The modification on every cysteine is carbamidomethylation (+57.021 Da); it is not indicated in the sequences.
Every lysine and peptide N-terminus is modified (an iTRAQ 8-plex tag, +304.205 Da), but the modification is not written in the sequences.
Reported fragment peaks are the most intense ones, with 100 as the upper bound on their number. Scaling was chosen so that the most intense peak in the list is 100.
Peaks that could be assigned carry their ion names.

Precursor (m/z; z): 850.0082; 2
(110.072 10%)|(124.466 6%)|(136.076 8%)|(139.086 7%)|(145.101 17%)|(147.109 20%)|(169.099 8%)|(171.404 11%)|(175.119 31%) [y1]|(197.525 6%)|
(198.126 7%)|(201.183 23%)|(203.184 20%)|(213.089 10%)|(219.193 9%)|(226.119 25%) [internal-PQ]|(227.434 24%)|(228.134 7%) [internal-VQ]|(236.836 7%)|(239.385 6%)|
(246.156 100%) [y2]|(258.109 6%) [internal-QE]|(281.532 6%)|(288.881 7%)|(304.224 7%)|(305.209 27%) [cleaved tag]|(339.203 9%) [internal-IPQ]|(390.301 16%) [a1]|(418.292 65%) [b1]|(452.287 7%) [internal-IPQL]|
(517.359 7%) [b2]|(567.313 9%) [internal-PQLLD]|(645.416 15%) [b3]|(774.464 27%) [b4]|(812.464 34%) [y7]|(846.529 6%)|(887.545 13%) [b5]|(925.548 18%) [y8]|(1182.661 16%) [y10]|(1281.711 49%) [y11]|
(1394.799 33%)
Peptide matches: {"IVQEIPQLLDAR": "high"}
Mods: only the fixed ones
Formula: C69[13C]7H131N20[15N]O22
Precursor error: +2.1 ppm
Matched intensity: 65%
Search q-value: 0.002
Observed mass: 1698.002 Da
Residues whose order the peaks leave open: P6-D10

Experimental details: The sample comes from Capra hircus. Experimental condition: strain: Anhui white goat; material: ovary; itraq mix: prepubertal and pubertal ovaries. Cleavage enzyme: trypsin. Which instrument? Q Exactive HF.